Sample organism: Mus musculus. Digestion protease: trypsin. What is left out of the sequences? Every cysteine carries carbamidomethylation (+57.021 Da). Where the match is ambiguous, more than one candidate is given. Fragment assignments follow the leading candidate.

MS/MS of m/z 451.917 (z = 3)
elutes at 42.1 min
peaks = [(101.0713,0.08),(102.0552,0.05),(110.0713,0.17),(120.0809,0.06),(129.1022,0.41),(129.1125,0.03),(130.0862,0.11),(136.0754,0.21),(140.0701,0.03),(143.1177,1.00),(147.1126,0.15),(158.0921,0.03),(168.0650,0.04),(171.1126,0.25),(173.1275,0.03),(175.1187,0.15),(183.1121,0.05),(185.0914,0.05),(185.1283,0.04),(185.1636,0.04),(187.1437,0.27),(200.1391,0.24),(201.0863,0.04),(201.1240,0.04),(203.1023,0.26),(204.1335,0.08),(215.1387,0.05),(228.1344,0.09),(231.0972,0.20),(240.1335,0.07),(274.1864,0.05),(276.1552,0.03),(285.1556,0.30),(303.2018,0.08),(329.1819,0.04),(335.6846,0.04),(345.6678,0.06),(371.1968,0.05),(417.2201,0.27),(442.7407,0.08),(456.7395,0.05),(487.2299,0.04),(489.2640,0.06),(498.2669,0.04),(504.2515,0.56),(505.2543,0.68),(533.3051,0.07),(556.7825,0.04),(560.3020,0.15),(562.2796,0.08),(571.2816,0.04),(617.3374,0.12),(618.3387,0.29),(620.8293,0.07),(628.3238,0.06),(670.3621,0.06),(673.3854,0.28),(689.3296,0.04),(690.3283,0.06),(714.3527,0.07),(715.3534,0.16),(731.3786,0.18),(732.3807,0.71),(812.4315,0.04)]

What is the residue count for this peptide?
Length: 14 residues.

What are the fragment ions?
101.0713 Q immonium, 102.0552 E immonium, 129.1022 y_1-H2O, 130.0862 y_1-NH3, 143.1177 a_2, 147.1126 y_1, 171.1126 b_2, 200.1391 a_3, 204.1335 y_2, 228.1344 b_3, 285.1556 b_4, 560.3020 y_5, 620.8293 y_13^2, 673.3854 y_6

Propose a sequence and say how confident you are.
LGGGLGPELLDQGK (high)

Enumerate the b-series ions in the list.
b2, b3 and b4.

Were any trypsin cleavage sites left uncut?
It has none.

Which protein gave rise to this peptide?
Cadherin-like and PC-esterase domain containing 1 (Cped1, S4R2A1), residues 133 to 146.

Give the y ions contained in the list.
y1, y2, y5, y6 and y13.